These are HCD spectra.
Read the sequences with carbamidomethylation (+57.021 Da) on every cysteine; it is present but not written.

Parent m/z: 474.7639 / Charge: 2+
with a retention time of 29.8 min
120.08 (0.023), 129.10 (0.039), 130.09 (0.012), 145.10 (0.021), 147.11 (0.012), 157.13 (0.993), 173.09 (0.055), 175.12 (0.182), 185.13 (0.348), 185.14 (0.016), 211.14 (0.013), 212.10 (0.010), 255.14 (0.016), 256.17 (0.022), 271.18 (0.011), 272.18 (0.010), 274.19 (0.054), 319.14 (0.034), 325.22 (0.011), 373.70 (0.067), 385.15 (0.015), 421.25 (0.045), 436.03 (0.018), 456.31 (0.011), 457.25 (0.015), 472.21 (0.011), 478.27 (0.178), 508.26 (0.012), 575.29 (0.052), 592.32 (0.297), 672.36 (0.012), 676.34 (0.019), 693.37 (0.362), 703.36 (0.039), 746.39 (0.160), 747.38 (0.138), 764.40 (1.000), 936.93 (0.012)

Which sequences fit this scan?
AIATNGFVR
Match confidence: 0.99

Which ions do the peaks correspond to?
120.08 = imm F; 145.10 = internal-AT-CO; 157.13 = a_2+; 173.09 = internal-AT; 175.12 = y_1+; 185.13 = b_2+; 256.17 = b_3+; 274.19 = y_2+; 319.14 = internal-NGF; 373.70 = y_7-H2O++; 421.25 = y_3+; 478.27 = y_4+; 575.29 = y_5-NH3+; 592.32 = y_5+; 676.34 = y_6-NH3+; 693.37 = y_6+; 746.39 = y_7-H2O+; 764.40 = y_7+